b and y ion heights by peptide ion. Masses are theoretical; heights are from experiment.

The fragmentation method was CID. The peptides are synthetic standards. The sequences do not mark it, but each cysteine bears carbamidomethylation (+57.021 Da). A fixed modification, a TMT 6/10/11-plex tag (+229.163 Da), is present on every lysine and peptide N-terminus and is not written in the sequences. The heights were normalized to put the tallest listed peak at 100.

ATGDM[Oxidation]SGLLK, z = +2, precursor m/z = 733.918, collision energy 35
```text
  301.2073[14] b1
  373.7523[3] y5++
  376.2757[25] y1
  402.2550[6] b2
  459.2765[2] b3
  489.3598[13] y2
  574.3034[100] b4
  583.8181[3] y9++
  602.4438[4] y3
  659.4653[14] y4
  721.3388[7] b5
  746.4974[8] y5
  808.3708[2] b6
  865.3923[3] b7
  893.5328[58] y6
  978.4764[10] b8
  1008.5597[2] y7
  1065.5812[5] y8
  1091.5604[22] b9
  1166.6288[10] y9
```

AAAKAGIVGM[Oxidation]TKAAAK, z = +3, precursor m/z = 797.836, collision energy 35
```text
  301.2073[25] b1
  372.2444[32] b2
  376.2757[86] y1
  400.7733[4] b4++
  436.2919[14] b5++
  443.2816[18] b3
  447.3128[43] y2
  464.8026[29] b6++
  473.8261[71] y5++
  518.3500[43] y3
  521.3447[54] b7++
  524.3500[32] y6++
  570.8789[43] b8++
  589.3871[61] y4
  597.8677[14] y7++
  599.3896[54] b9++
  626.3784[36] y8++
  672.9073[25] b10++
  675.9126[21] y9++
  723.4312[25] b11++
  732.4547[18] y10++
  760.9654[25] y11++
  800.5394[11] b4
  871.5765[54] b5
  902.0601[39] b12++
  928.5980[21] b6
  937.5787[50] b13++
  946.6450[25] y5
  973.0972[100] b14++
  975.1129[29] y13++
  1008.6158[54] b15++
  1010.6314[25] y14++
  1041.6821[36] b7
  1046.1500[29] y15++
  1047.6926[18] y6
  1140.7505[32] b8
  1194.7280[4] y7
  1197.7720[11] b9
  1251.7495[21] y8
  1350.8179[7] y9
```

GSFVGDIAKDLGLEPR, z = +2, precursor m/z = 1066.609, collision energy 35
```text
  374.2237[4] b2
  401.2143[3] y3
  514.2984[3] y4
  521.2921[9] b3
  571.3198[6] y5
  578.8480[4] y8++
  614.3666[2] y9++
  620.3605[9] b4
  667.3976[6] b9++
  670.9086[18] y10++
  677.3820[4] b5
  684.4039[99] y6
  724.9111[9] b10++
  728.4221[4] y11++
  756.9328[4] y12++
  781.4531[8] b11++
  792.4089[78] b6
  799.4308[14] y7
  806.4670[5] y13++
  809.9639[8] b12++
  866.5059[9] b13++
  880.0012[6] y14++
  905.4930[10] b7
  923.5172[8] y15++
  931.0272[38] b14++
  976.5301[11] b8
  979.5536[9] b15++
  1156.6887[10] y8
  1227.7258[11] y9
  1333.7880[13] b9
  1340.8099[64] y10
  1448.8149[100] b10
  1455.8369[6] y11
  1512.8583[22] y12
  1561.8990[9] b11
  1611.9268[6] y13
  1618.9205[7] b12
  1732.0045[7] b13
  1758.9951[4] y14
  1846.0272[2] y15
  1861.0471[50] b14
  1958.0999[7] b15
```

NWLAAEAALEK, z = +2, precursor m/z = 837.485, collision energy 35
```text
  344.2131[38] b1
  376.2757[51] y1
  505.3183[32] y2
  530.2924[68] b2
  618.4024[37] y3
  643.3765[87] b3
  689.4395[49] y4
  714.4136[73] b4
  760.4766[78] y5
  785.4507[50] b5
  889.5192[45] y6
  914.4933[65] b6
  960.5563[71] y7
  985.5305[43] b7
  1031.5934[100] y8
  1056.5675[43] b8
  1144.6775[50] y9
  1169.6516[20] b9
  1298.6942[27] b10
  1330.7568[22] y10
```

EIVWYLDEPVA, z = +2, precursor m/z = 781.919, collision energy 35
```text
  286.1761[27] y3
  415.2187[4] y4
  472.2969[2] b2
  530.2457[7] y5
  571.3653[14] b3
  643.3297[14] y6
  757.4446[28] b4
  806.3931[15] y7
  920.5079[24] b5
  992.4724[9] y8
  1033.5920[33] b6
  1091.5408[2] y9
  1148.6189[12] b7
  1277.6615[100] b8
```

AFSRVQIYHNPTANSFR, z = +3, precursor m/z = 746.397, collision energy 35
```text
  301.2073[6] b1
  322.1874[2] y2
  346.2081[4] b4++
  396.7036[2] y7++
  409.2194[3] y3
  448.2757[4] b2
  459.7716[14] b6++
  516.3136[8] b7++
  522.2545[4] y9++
  523.2623[5] y4
  535.3077[2] b3
  594.2994[6] y5
  597.8453[24] b8++
  603.7861[4] y10++
  660.3282[4] y11++
  666.3747[56] b9++
  691.4089[3] b4
  695.3471[8] y6
  723.3962[100] b10++
  724.3575[18] y12++
  771.9225[3] b11++
  773.8917[11] y13++
  790.4773[2] b5
  792.3999[97] y7
  822.4464[7] b12++
  851.9423[2] y14++
  857.9650[7] b13++
  895.4583[8] y15++
  906.4428[50] y8
  914.9865[16] b14++
  918.5359[4] b6
  958.5024[7] b15++
  968.9925[23] y16++
  1031.6199[22] b7
  1043.5017[30] y9
  1194.6832[13] b8
  1206.5651[9] y10
  1319.6492[2] y11
  1331.7422[5] b9
  1445.7852[4] b10
  1447.7076[2] y12
```

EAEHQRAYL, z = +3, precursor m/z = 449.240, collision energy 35
```text
  132.1019[3] y1
  295.1652[5] y2
  325.6847[3] y5++
  348.6794[27] b4++
  359.2128[6] b1
  366.2024[2] y3
  394.2141[36] y6++
  412.7086[15] b5++
  430.2499[12] b2
  490.7592[17] b6++
  494.2540[5] y8++
  522.3035[15] y4
  526.2778[43] b7++
  559.2925[44] b3
  607.8094[100] b8++
  650.3621[40] y5
  696.3514[4] b4
  787.4210[3] y6
```

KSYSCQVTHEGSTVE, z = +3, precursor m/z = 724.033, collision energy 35
```text
  419.2654[7] b3++
  462.7814[7] b4++
  492.2300[4] y5
  542.7967[7] b5++
  543.7567[26] y10++
  587.4281[11] b1
  606.8260[37] b6++
  621.2726[63] y6
  623.7720[15] y11++
  656.3602[52] b7++
  667.2881[11] y12++
  674.4601[100] b2
  706.8840[100] b8++
  758.3315[11] y7
  775.4135[63] b9++
  839.9348[44] b10++
  859.3792[11] y8
  868.4456[19] b11++
  911.9615[7] b12++
  958.4476[4] y9
  962.4854[15] b13++
  1012.0196[19] b14++
```

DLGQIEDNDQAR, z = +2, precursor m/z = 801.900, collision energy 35
```text
  345.1971[35] b1
  374.2146[56] y3
  458.2812[14] b2
  489.2416[2] y4
  515.3027[10] b3
  603.2845[100] y5
  643.3613[32] b4
  718.3115[26] y6
  756.4453[26] b5
  847.3541[16] y7
  885.4879[33] b6
  960.4381[16] y8
  1000.5148[90] b7
  1088.4967[5] y9
  1114.5577[7] b8
  1145.5182[26] y10
  1229.5847[69] b9
  1258.6022[33] y11
  1357.6433[6] b10
  1428.6804[11] b11
```